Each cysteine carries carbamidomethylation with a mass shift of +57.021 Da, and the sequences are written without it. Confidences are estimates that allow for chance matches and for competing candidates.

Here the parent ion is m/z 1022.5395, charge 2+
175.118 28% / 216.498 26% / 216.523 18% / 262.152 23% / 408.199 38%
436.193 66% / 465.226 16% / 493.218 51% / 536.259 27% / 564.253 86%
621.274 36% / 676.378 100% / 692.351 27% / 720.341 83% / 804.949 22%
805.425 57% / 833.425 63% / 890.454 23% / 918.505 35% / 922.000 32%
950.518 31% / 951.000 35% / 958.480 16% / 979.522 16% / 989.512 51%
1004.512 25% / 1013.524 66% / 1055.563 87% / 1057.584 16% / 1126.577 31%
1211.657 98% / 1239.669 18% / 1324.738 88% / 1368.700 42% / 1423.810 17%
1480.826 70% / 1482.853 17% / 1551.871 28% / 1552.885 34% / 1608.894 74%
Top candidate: SGGPHGAGVLGVHLEGPFISR
Probability: 99%
Mods: none
Monoisotopic mass: 2043.0650 Da
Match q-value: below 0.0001
Protein: N-acetylglucosamine-6-phosphate deacetylase (Amdhd2, Q8JZV7)
Protein's organism: Mus musculus
Observed mass: 2043.064 Da
Stretches of unproven order: S1-G2, P4-H5, G16-I19
Interpreted peaks:
175.118 28% [y1+] / 216.498 26% [unassigned] / 216.523 18% [unassigned] / 262.152 23% [y2+] / 408.199 38% [a5+]
436.193 66% [b5+] / 465.226 16% [unassigned] / 493.218 51% [b6+] / 536.259 27% [a7+] / 564.253 86% [b7+]
621.274 36% [b8+] / 676.378 100% [y6+] / 692.351 27% [a9+] / 720.341 83% [b9+] / 804.949 22% [y16++]
805.425 57% [y7+] / 833.425 63% [b10+] / 890.454 23% [b11+] / 918.505 35% [y8+] / 922.000 32% [y18++]
950.518 31% [y19++] / 951.000 35% [unassigned] / 958.480 16% [unassigned] / 979.522 16% [unassigned] / 989.512 51% [b12+]
1004.512 25% [unassigned] / 1013.524 66% [prec-H2O++] / 1055.563 87% [y9+] / 1057.584 16% [unassigned] / 1126.577 31% [b13+]
1211.657 98% [y11+] / 1239.669 18% [b14+] / 1324.738 88% [y12+] / 1368.700 42% [b15+] / 1423.810 17% [y13+]
1480.826 70% [y14+] / 1482.853 17% [unassigned] / 1551.871 28% [y15+] / 1552.885 34% [y15+ isotope] / 1608.894 74% [y16+]

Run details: Organism: Mus musculus. Experimental condition: strain: C57BL/6; material: jejunum enterocytes. Digestion enzyme: trypsin. The spectra were recorded with HCD fragmentation.